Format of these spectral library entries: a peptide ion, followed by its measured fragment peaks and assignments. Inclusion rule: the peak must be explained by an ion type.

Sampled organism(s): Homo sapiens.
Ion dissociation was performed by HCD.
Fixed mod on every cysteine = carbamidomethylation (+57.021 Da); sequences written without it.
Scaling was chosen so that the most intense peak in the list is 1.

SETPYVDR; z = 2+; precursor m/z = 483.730
* {136.076, 0.026} imm. Y
* {171.113, 0.029} int. TP-CO
* {175.119, 0.160} y1
* {181.097, 0.032} int. TP-H2O
* {189.087, 0.338} a2
* {199.108, 0.029} int. TP
* {217.082, 0.606} b2
* {233.128, 0.046} int. PY-CO
* {261.123, 0.038} int. PY
* {290.146, 0.069} y2
* {300.119, 0.035} b3-H2O
* {318.130, 0.135} b3
* {325.169, 0.406} y5 2+
* {366.687, 0.191} y6-H2O 2+
* {375.692, 0.153} y6 2+
* {389.214, 0.164} y3
* {475.222, 0.026} int. PYVD
* {552.278, 0.286} y4
* {632.302, 0.031} y5-NH3
* {649.330, 1.000} y5
* {750.377, 0.364} y6
Est. probability: 99%

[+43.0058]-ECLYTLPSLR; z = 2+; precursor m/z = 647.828
* {133.043, 0.354} imm. C(cam)
* {136.076, 0.073} imm. Y
* {145.061, 0.050} a1
* {173.056, 0.195} b1
* {175.119, 0.249} y1
* {185.092, 0.052} int. PS
* {201.124, 0.047} int. SL
* {246.127, 0.228} int. CL-CO
* {274.122, 0.105} int. CL
* {298.176, 0.060} int. LPS
* {305.092, 0.049} a2
* {333.086, 0.743} b2
* {358.209, 0.045} y3-NH3
* {446.170, 0.211} b3
* {455.261, 0.279} y4-NH3
* {472.288, 0.723} y4
* {568.347, 0.042} y5-NH3
* {585.372, 0.286} y5
* {668.411, 0.048} y6-H2O
* {686.420, 0.777} y6
* {831.473, 0.153} y7-H2O
* {849.483, 1.000} y7
* {962.567, 0.338} y8
* {1122.598, 0.123} y9
Est. probability: 99%